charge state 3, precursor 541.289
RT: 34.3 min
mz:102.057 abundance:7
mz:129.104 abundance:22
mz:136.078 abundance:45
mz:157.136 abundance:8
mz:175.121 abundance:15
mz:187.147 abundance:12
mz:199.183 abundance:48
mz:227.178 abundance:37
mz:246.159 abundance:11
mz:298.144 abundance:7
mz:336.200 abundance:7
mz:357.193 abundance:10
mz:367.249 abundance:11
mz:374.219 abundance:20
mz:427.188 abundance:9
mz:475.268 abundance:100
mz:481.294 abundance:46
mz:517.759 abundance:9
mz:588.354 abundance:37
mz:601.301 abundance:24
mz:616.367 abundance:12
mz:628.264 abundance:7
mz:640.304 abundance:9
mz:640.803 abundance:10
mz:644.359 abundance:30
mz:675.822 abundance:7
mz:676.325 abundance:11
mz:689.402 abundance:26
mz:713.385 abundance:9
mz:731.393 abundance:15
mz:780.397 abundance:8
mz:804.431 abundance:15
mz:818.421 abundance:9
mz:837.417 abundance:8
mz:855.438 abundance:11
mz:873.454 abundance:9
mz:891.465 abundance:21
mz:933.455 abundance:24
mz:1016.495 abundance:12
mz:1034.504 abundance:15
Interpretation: RPINYSSDTLTQAR
Certainty: 99%
Modified residues: none | Molecular formula: C68H112N22O24 | Explained intensity: 67% | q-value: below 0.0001 | Precursor neutral mass: 1620.845 Da | Residues whose order the peaks leave open: R1-I3
Assigned peaks: [(136.078, "imm Y"), (175.121, "y1"), (246.159, "y2"), (336.200, "y6-18(2+)"), (357.193, "y3-17"), (367.249, "b3"), (374.219, "y3"), (475.268, "y4"), (481.294, "b4"), (517.759, "b9(2+)"), (588.354, "y5"), (616.367, "a5"), (644.359, "b5"), (689.402, "y6"), (713.385, "b6-18"), (731.393, "b6"), (804.431, "y7"), (818.421, "b7"), (873.454, "y8-18"), (891.465, "y8"), (933.455, "b8"), (1016.495, "b9-18"), (1034.504, "b9")]

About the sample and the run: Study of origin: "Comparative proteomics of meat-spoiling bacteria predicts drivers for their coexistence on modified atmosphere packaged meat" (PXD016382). Sample details: material: bacterial cells; medium: meat simulation medium; time: exponential growth phase. Proteins were subjected to digestion with trypsin. Instrument: Q Exactive HF-X; fragmentation: HCD.